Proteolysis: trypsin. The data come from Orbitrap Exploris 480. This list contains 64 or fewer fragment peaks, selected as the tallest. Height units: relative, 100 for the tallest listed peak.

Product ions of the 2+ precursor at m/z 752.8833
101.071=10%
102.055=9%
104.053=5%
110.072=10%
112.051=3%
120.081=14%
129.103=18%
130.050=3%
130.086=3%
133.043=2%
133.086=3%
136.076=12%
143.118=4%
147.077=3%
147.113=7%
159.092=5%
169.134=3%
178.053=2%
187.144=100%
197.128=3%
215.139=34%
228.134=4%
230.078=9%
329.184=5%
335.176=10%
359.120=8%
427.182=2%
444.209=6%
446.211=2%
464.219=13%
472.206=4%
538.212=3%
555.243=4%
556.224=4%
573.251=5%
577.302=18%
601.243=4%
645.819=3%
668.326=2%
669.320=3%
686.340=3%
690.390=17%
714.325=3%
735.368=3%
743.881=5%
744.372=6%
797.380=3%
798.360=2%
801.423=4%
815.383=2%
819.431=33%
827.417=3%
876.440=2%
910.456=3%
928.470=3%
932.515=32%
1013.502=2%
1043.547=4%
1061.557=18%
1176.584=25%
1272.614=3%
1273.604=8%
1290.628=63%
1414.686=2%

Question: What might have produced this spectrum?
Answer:
#1 TLNDELEIIEGMK 99%

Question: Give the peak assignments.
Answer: {"y1": 147.113, "y3": 335.176, "y4": 464.219, "y5": 577.302, "y6": 690.390, "y7": 819.431, "y8": 932.515, "y9": 1061.557, "y10": 1176.584, "y11": 1290.628, "y11++": 645.819, "b2": 215.139, "b3": 329.184, "b4": 444.209, "b5": 573.251, "b6": 686.340, "b7": 815.383, "b8": 928.470, "y1-H2O": 129.103, "y1-NH3": 130.086, "y4-H2O": 446.211, "y7-H2O": 801.423, "y9-H2O": 1043.547, "y11-H2O": 1272.614, "y11-NH3": 1273.604, "b2-H2O": 197.128, "b4-NH3": 427.182, "b5-H2O": 555.243, "b5-NH3": 556.224, "b6-H2O": 668.326, "b7-NH3": 798.360, "b8-H2O": 910.456, "a2": 187.144, "parent-H2O++": 743.881, "parent-NH3++": 744.372, "internal-LN": 228.134, "internal-ND": 230.078, "internal-NDE": 359.120, "internal-LNDE": 472.206, "immonium E": 102.055, "immonium M": 104.053}

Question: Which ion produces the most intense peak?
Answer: m/z 187.144 is labelled a2, which refers to the first 2 residues (TL), charge 1+, minus CO.